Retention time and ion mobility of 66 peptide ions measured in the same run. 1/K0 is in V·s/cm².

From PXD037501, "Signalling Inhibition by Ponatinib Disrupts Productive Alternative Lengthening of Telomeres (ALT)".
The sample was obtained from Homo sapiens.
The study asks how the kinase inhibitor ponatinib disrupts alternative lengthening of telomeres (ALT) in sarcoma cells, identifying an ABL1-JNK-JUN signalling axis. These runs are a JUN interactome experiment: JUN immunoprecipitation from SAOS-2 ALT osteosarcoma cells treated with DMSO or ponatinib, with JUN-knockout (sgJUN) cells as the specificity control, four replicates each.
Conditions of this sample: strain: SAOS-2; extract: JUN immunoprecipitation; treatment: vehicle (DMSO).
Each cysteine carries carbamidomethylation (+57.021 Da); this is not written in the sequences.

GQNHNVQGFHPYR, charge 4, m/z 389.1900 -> 1/K0 0.701, RT 12.8 min
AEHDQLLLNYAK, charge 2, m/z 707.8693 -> 1/K0 0.968, RT 34.5 min
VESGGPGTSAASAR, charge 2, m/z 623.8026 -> 1/K0 0.861, RT 11.6 min
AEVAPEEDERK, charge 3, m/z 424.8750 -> 1/K0 0.696, RT 10.6 min
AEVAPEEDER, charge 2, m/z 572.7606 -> 1/K0 0.840, RT 13.2 min
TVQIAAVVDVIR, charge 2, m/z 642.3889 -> 1/K0 0.967, RT 71.7 min
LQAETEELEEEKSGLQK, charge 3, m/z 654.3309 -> 1/K0 0.842, RT 30.0 min
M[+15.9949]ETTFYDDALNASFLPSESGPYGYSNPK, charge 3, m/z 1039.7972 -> 1/K0 0.985, RT 78.7 min
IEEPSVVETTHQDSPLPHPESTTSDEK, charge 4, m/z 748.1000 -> 1/K0 0.964, RT 38.4 min
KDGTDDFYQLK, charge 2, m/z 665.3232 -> 1/K0 0.936, RT 28.8 min
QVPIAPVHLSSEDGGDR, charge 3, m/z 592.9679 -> 1/K0 0.821, RT 36.2 min
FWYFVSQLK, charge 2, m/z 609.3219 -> 1/K0 0.896, RT 75.3 min
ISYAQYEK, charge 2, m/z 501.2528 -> 1/K0 0.810, RT 21.2 min
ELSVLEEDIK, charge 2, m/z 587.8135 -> 1/K0 0.860, RT 50.0 min
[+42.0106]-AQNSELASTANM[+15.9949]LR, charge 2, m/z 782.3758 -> 1/K0 0.968, RT 35.5 min
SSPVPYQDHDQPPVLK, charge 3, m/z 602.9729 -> 1/K0 0.815, RT 33.8 min
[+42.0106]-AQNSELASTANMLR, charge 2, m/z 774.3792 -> 1/K0 0.959, RT 48.2 min
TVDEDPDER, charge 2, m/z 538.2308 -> 1/K0 0.800, RT 11.6 min
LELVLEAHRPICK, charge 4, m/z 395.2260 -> 1/K0 0.714, RT 33.8 min
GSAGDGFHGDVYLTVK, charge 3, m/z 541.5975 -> 1/K0 0.774, RT 39.5 min
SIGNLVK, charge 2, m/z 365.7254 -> 1/K0 0.703, RT 21.3 min
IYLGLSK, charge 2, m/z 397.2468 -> 1/K0 0.738, RT 34.3 min
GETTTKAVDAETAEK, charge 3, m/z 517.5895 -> 1/K0 0.723, RT 12.3 min
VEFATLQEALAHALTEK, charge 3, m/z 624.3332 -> 1/K0 0.842, RT 80.3 min
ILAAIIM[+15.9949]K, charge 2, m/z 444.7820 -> 1/K0 0.755, RT 37.4 min
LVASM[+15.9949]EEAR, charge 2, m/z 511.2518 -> 1/K0 0.781, RT 12.2 min
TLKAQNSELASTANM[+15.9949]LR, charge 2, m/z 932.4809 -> 1/K0 1.079, RT 29.9 min
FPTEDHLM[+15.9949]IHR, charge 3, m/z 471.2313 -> 1/K0 0.787, RT 25.3 min
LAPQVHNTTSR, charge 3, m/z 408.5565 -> 1/K0 0.688, RT 11.0 min
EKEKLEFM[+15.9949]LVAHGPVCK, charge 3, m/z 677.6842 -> 1/K0 0.927, RT 33.8 min
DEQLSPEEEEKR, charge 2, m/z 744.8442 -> 1/K0 0.916, RT 14.8 min
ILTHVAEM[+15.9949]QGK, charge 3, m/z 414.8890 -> 1/K0 0.709, RT 12.7 min
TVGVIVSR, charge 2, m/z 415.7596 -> 1/K0 0.732, RT 22.0 min
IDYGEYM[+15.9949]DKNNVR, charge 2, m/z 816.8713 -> 1/K0 0.978, RT 21.5 min
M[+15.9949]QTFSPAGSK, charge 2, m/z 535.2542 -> 1/K0 0.796, RT 13.5 min
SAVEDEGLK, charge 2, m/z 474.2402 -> 1/K0 0.775, RT 14.7 min
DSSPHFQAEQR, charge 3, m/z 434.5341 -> 1/K0 0.713, RT 13.1 min
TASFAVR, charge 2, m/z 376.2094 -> 1/K0 0.692, RT 16.1 min
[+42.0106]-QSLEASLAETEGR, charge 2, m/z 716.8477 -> 1/K0 0.936, RT 41.6 min
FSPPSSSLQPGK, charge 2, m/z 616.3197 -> 1/K0 0.886, RT 29.3 min
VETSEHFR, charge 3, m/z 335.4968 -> 1/K0 0.666, RT 11.1 min
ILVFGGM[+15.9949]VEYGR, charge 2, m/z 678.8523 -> 1/K0 0.939, RT 56.9 min
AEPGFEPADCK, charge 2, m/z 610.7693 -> 1/K0 0.868, RT 21.5 min
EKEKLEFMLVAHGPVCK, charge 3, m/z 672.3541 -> 1/K0 0.914, RT 40.0 min
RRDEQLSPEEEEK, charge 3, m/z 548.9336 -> 1/K0 0.796, RT 11.5 min
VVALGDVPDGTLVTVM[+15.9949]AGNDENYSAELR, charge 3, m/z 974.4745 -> 1/K0 1.121, RT 74.4 min
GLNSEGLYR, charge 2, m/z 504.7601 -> 1/K0 0.792, RT 24.2 min
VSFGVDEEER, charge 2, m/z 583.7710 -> 1/K0 0.861, RT 29.0 min
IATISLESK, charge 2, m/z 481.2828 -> 1/K0 0.792, RT 30.4 min
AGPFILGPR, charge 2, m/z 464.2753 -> 1/K0 0.749, RT 44.5 min
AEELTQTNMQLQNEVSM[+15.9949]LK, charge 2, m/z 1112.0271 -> 1/K0 1.168, RT 62.5 min
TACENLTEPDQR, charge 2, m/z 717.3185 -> 1/K0 0.912, RT 18.7 min
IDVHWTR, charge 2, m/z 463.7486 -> 1/K0 0.782, RT 24.1 min
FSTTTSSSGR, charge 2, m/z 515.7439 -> 1/K0 0.776, RT 9.4 min
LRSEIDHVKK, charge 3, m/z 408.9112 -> 1/K0 0.703, RT 7.5 min
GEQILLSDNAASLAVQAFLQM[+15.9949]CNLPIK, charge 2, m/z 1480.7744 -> 1/K0 1.393, RT 89.5 min
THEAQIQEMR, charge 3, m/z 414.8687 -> 1/K0 0.689, RT 12.6 min
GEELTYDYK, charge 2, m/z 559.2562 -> 1/K0 0.829, RT 26.4 min
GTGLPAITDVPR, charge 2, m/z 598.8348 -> 1/K0 0.885, RT 49.1 min
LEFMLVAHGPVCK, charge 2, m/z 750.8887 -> 1/K0 1.008, RT 53.2 min
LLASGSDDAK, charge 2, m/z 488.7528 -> 1/K0 0.797, RT 12.4 min
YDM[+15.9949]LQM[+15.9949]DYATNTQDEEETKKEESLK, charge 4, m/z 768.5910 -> 1/K0 0.915, RT 29.6 min
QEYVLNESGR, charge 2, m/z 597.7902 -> 1/K0 0.851, RT 22.1 min
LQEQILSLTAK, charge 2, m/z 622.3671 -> 1/K0 0.900, RT 49.3 min
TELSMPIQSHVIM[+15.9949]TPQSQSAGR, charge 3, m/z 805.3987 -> 1/K0 0.913, RT 47.2 min
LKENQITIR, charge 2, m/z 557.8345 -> 1/K0 0.846, RT 18.6 min